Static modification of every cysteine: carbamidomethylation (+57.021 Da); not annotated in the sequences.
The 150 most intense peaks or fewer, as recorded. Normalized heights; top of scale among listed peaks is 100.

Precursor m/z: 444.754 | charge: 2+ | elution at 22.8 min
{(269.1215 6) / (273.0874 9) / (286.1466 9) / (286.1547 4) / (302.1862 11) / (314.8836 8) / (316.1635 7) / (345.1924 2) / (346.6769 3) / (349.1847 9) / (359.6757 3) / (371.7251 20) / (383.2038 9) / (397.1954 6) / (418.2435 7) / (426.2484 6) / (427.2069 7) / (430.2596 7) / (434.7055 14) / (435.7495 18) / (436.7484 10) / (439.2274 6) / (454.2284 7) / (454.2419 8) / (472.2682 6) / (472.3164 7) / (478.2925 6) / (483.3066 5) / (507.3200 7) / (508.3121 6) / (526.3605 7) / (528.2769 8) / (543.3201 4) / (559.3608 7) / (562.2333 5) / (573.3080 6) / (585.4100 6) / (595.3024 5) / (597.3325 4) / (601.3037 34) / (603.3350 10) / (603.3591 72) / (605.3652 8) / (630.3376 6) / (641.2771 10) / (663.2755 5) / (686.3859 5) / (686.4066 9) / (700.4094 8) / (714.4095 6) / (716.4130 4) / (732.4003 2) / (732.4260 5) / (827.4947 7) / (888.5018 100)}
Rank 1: ERPAFLR
Confidence in the match: moderate
Fragment matches: 603.3591 y5 | 302.1862 y5^2 | 286.1547 b2 | 383.2038 b3 | 454.2419 b4 | 601.3037 b5 | 418.2435 y3-NH3 | 371.7251 y6-NH3^2 | 269.1215 b2-NH3 | 349.1847 b6-NH3^2 | 426.2484 a4 | 435.7495 parent-H2O^2 | 888.5018 parent | 316.1635 PAF internal | 472.2682 RPAF internal

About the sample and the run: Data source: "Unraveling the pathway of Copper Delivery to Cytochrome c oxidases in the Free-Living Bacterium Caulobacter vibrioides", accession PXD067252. Sample origin: Caulobacter vibrioides NA1000. Experimental condition: strain: NA1000; material: whole cells. The digest was prepared with trypsin. Acquisition instrument: timsTOF Pro.